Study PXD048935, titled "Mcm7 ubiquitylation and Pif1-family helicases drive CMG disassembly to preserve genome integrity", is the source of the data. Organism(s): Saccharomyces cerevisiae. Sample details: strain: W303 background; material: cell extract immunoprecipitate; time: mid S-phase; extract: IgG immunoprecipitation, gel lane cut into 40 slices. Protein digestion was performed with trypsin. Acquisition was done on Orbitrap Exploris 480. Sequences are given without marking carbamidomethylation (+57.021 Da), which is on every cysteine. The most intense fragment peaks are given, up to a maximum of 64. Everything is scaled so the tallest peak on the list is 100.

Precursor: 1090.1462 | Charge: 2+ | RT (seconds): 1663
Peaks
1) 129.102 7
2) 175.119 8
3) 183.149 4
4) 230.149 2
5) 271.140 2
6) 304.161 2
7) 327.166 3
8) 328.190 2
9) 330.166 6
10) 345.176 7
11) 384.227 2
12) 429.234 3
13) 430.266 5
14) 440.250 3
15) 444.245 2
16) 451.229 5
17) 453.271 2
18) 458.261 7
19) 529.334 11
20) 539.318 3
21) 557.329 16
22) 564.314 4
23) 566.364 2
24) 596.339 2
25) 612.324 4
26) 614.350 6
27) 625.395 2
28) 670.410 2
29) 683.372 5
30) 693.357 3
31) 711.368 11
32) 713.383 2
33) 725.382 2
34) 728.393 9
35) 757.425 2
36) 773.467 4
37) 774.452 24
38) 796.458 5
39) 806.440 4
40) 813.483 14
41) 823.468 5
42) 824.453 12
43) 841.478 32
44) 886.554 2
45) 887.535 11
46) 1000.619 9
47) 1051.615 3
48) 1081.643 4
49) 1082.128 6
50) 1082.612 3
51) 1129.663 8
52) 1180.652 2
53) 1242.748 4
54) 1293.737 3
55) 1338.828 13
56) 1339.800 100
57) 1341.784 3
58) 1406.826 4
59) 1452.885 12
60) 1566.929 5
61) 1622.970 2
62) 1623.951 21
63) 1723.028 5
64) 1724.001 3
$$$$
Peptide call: KTDLVGNLPIEILPIIFQR
Est. probability: 0.99
Modifications: none | Elemental formula: C102H171N25O27 | Calculated monoisotopic mass: 2178.2776 Da | Matched intensity: 40% | Cleavages seen: 12 of 18 | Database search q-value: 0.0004 | Species: Saccharomyces cerevisiae | Order taken from the database: K1-T2, P9-I10, P14-Q18
Fragment ions: 175.119: y1, 773.467: y6, 886.554: y7, 1622.970: y14, 230.149: b2, 345.176: b3, 458.261: b4, 557.329: b5, 614.350: b6, 728.393: b7, 841.478: b8, 1051.615: b10, 1180.652: b11, 1293.737: b12, 1406.826: b13, 327.166: b3-H2O, 440.250: b4-H2O, 539.318: b5-H2O, 596.339: b6-H2O, 711.368: b7-NH3, 823.468: b8-H2O, 824.453: b8-NH3, 430.266: a4, 529.334: a5, 813.483: a8, 271.140: internal-VGN, 330.166: internal-TDL, 384.227: internal-LVGN, 429.234: internal-TDLV, 453.271: internal-LPIE